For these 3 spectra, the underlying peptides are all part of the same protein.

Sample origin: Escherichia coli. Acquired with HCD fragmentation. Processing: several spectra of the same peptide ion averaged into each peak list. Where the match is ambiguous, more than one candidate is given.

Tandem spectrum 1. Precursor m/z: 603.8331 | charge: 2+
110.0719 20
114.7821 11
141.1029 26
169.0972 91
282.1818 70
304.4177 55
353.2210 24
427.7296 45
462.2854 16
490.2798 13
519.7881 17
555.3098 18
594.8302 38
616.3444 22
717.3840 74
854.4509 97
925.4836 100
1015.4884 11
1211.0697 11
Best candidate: PAIAHTIEQAR
Probability: 99%
Peak assignments:
110.0719 20 (imm H)
114.7821 11 (unassigned)
141.1029 26 (a2)
169.0972 91 (b2)
282.1818 70 (b3)
304.4177 55 (unassigned)
353.2210 24 (b4)
427.7296 45 (y7++)
462.2854 16 (a5)
490.2798 13 (b5)
519.7881 17 (y9++)
555.3098 18 (y10++)
594.8302 38 (precursor-H2O++)
616.3444 22 (y5)
717.3840 74 (y6)
854.4509 97 (y7)
925.4836 100 (y8)
1015.4884 11 (unassigned)
1211.0697 11 (unassigned)

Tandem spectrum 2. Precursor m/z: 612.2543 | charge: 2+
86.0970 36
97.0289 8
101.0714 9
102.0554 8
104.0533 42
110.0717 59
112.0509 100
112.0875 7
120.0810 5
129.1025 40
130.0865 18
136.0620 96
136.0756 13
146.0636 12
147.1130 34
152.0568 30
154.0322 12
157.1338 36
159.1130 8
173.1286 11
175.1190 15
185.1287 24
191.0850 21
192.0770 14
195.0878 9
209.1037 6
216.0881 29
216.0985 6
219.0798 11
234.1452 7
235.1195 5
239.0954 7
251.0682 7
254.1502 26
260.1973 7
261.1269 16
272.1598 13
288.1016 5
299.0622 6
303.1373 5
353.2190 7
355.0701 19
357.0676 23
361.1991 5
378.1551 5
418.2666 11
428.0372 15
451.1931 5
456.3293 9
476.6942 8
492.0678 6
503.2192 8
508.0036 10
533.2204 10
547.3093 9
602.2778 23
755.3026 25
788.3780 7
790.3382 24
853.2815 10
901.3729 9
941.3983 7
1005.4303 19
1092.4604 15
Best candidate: MSSQY[Phospho]ESALK
Probability: 99%
Peak assignments:
86.0970 36 (imm L/I)
97.0289 8 (unassigned)
101.0714 9 (imm Q)
102.0554 8 (imm E)
104.0533 42 (imm M)
110.0717 59 (unassigned)
112.0509 100 (unassigned)
112.0875 7 (unassigned)
120.0810 5 (unassigned)
129.1025 40 (y1-H2O)
130.0865 18 (y1-NH3)
136.0620 96 (unassigned)
136.0756 13 (imm Y)
146.0636 12 (unassigned)
147.1130 34 (y1)
152.0568 30 (unassigned)
154.0322 12 (unassigned)
157.1338 36 (unassigned)
159.1130 8 (unassigned)
173.1286 11 (unassigned)
175.1190 15 (unassigned)
185.1287 24 (unassigned)
191.0850 21 (a2)
192.0770 14 (unassigned)
195.0878 9 (unassigned)
209.1037 6 (unassigned)
216.0881 29 (unassigned)
216.0985 6 (unassigned)
219.0798 11 (b2)
234.1452 7 (unassigned)
235.1195 5 (unassigned)
239.0954 7 (unassigned)
251.0682 7 (unassigned)
254.1502 26 (internal-SAL-H2O)
260.1973 7 (y2)
261.1269 16 (unassigned)
272.1598 13 (internal-SAL)
288.1016 5 (b3-H2O)
299.0622 6 (unassigned)
303.1373 5 (unassigned)
353.2190 7 (unassigned)
355.0701 19 (unassigned)
357.0676 23 (unassigned)
361.1991 5 (unassigned)
378.1551 5 (unassigned)
418.2666 11 (y4)
428.0372 15 (unassigned)
451.1931 5 (y7-NH3++)
456.3293 9 (unassigned)
476.6942 8 (unassigned)
492.0678 6 (unassigned)
503.2192 8 (y8++)
508.0036 10 (unassigned)
533.2204 10 (unassigned)
547.3093 9 (y5)
602.2778 23 (unassigned)
755.3026 25 (unassigned)
788.3780 7 (unassigned)
790.3382 24 (y6)
853.2815 10 (unassigned)
901.3729 9 (y7-NH3)
941.3983 7 (unassigned)
1005.4303 19 (y8)
1092.4604 15 (y9)

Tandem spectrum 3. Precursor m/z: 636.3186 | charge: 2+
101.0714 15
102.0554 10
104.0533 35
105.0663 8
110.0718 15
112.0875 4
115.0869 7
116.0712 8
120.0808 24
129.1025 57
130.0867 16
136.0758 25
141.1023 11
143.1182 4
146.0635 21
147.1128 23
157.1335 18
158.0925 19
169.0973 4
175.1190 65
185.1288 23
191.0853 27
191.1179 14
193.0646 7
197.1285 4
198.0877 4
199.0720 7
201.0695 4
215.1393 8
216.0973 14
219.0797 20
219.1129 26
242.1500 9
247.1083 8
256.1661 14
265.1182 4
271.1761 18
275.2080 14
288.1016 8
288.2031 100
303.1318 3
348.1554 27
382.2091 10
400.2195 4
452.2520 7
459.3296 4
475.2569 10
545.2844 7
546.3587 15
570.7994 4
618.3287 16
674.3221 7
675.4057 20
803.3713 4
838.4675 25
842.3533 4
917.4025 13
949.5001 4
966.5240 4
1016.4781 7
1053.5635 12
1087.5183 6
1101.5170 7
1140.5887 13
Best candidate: MSSQYESALKK
Probability: 99%
Peak assignments:
101.0714 15 (imm Q)
102.0554 10 (imm E)
104.0533 35 (imm M)
105.0663 8 (unassigned)
110.0718 15 (unassigned)
112.0875 4 (unassigned)
115.0869 7 (unassigned)
116.0712 8 (unassigned)
120.0808 24 (unassigned)
129.1025 57 (y1-H2O)
130.0867 16 (y1-NH3)
136.0758 25 (imm Y)
141.1023 11 (unassigned)
143.1182 4 (unassigned)
146.0635 21 (unassigned)
147.1128 23 (y1)
157.1335 18 (unassigned)
158.0925 19 (unassigned)
169.0973 4 (unassigned)
175.1190 65 (unassigned)
185.1288 23 (unassigned)
191.0853 27 (a2)
191.1179 14 (unassigned)
193.0646 7 (unassigned)
197.1285 4 (unassigned)
198.0877 4 (unassigned)
199.0720 7 (unassigned)
201.0695 4 (b2-H2O)
215.1393 8 (unassigned)
216.0973 14 (unassigned)
219.0797 20 (b2)
219.1129 26 (unassigned)
242.1500 9 (unassigned)
247.1083 8 (unassigned)
256.1661 14 (unassigned)
265.1182 4 (unassigned)
271.1761 18 (unassigned)
275.2080 14 (y2)
288.1016 8 (b3-H2O)
288.2031 100 (unassigned)
303.1318 3 (internal-SSQ)
348.1554 27 (unassigned)
382.2091 10 (unassigned)
400.2195 4 (unassigned)
452.2520 7 (unassigned)
459.3296 4 (y4)
475.2569 10 (y8-NH3++)
545.2844 7 (unassigned)
546.3587 15 (y5)
570.7994 4 (y10++)
618.3287 16 (unassigned)
674.3221 7 (unassigned)
675.4057 20 (y6)
803.3713 4 (unassigned)
838.4675 25 (y7)
842.3533 4 (unassigned)
917.4025 13 (unassigned)
949.5001 4 (y8-NH3)
966.5240 4 (y8)
1016.4781 7 (unassigned)
1053.5635 12 (y9)
1087.5183 6 (unassigned)
1101.5170 7 (unassigned)
1140.5887 13 (y10)

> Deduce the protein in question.
Protein translocase subunit SecY (secY, P0AGA2).

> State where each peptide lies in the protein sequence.
PAIAHTIEQAR (201-211), MSSQYESALK (425-434), MSSQYESALKK (425-435).

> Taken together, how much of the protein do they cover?
Residue count: 22 covered of 443 total (5%).